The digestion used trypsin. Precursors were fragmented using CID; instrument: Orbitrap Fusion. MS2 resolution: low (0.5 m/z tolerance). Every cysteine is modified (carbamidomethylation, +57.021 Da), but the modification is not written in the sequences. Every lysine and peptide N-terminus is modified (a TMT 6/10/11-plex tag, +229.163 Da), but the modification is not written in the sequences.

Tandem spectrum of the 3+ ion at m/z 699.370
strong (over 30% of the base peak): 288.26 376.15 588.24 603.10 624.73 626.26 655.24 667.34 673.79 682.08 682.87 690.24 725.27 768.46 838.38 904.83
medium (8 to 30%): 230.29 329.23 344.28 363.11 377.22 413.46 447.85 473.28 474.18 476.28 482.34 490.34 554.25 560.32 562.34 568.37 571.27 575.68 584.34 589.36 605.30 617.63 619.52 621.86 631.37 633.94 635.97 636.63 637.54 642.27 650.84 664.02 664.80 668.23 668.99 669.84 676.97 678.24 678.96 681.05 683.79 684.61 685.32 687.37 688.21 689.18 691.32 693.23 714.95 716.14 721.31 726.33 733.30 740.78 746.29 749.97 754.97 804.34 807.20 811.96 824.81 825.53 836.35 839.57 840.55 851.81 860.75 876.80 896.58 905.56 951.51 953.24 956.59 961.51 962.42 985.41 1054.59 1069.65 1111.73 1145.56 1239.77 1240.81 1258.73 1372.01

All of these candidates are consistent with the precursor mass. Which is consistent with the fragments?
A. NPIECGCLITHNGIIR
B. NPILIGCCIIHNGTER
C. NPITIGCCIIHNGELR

Best fit: C
b and y ions matched to peaks: 7 for A, 9 for B and 27 for C.

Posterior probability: 99%
Ions assigned:
288.26	y2+
474.18	y4+
476.28	y8++
554.25	b3+
571.27	y5-NH3+
588.24	y5+
589.36	y5+ iso1
655.24	b4+
664.80	y11++
721.31	y12++
725.27	y6+
726.33	y6+ iso1
754.97	b11++
768.46	b5+
811.96	b12++
825.53	b6+
838.38	y7+
839.57	y7+ iso1
840.55	b13++
876.80	y15++
904.83	b14++
951.51	y8+
961.51	b15++
985.41	b7+
1145.56	b8+